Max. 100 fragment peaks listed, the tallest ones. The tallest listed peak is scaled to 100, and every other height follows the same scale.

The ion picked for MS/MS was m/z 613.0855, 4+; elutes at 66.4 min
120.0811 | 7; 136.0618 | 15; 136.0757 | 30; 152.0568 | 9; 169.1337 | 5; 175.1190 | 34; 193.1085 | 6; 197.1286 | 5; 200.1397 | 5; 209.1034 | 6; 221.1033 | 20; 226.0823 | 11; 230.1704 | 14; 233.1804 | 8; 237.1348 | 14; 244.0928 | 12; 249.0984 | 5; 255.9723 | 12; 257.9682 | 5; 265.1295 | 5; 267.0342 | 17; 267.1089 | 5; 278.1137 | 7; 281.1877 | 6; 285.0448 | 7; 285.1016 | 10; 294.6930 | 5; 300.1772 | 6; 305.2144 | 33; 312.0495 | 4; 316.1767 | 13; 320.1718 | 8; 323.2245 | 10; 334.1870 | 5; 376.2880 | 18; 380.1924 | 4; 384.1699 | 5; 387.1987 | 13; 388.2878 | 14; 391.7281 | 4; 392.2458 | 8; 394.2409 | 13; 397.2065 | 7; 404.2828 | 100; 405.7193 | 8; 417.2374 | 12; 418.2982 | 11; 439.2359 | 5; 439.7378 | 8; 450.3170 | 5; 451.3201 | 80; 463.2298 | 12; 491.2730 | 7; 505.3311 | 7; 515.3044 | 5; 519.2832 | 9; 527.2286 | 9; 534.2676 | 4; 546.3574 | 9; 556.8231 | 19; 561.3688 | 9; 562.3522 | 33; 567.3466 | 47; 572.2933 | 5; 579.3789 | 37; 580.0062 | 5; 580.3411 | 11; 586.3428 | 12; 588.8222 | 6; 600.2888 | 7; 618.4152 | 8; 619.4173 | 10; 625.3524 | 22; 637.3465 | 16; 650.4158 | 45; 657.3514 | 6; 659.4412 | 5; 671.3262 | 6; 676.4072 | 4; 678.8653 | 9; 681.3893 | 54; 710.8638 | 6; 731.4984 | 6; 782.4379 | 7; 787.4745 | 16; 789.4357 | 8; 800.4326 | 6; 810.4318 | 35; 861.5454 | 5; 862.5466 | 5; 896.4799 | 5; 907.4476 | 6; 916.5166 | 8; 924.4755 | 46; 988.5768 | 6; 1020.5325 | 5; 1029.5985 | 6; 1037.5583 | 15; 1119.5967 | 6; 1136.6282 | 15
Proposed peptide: (tmtpro)-VYNENLVHM(ox)IEHAQK(tmtpro) - very strong, 99%
Modifications: a TMTpro tag on the N-terminus, oxidation on M9 and a TMTpro tag on K15 | Formula: C96[13C]14H175N25[15N]4O31S | Calculated monoisotopic mass: 2448.3081 Da | Error: +2.0 ppm | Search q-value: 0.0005 | Species: Mus musculus | Precursor neutral mass: 2448.313 Da
Ion assignments:
mz,ion
136.0757,Imm-Y
209.1034,HA internal
226.0823,NE-H2O internal
237.1348,VH internal
244.0928,NE internal
249.0984,EH-H2O internal
267.1089,EH internal
278.1137,YN internal
285.1016,HM(ox) internal
305.2144,cleaved tag
376.2880,a1
380.1924,IEH internal
384.1699,VHM(ox) internal
394.2409,y4++
404.2828,b1
451.3201,y1
515.3044,y6++
527.2286,HM(ox)IE internal
556.8231,y7-CH4SO++
561.3688,y2-H2O
562.3522,y2-NH3
567.3466,b2
579.3789,y2
588.8222,y7++
625.3524,y8-CH4SO++
637.3465,b8++
650.4158,y3
657.3514,y8++
681.3893,b3
710.8638,b9++
782.4379,a4
787.4745,y4
810.4318,b4
896.4799,a5
907.4476,b5-NH3
916.5166,y5
924.4755,b5
1020.5325,b6-NH3
1029.5985,y6
1037.5583,b6
1119.5967,b7-NH3
1136.6282,b7

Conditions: Organism: Mus musculus. Conditions of this sample: run type: fraction series; material: leukemia cells from xenograft; health: CRLF2-rearranged Ph-like B-cell acute lymphoblastic leukemia; treatment: ruxolitinib in vivo; extract: TiO2 phosphopeptide enrichment; mixed channels: ruxolitinib 0, 3, 7, 28, 56 days in two xenograft models; fraction: 2. The sample was digested using trypsin. The instrument in this experiment was Q Exactive HF; ions were fragmented by HCD.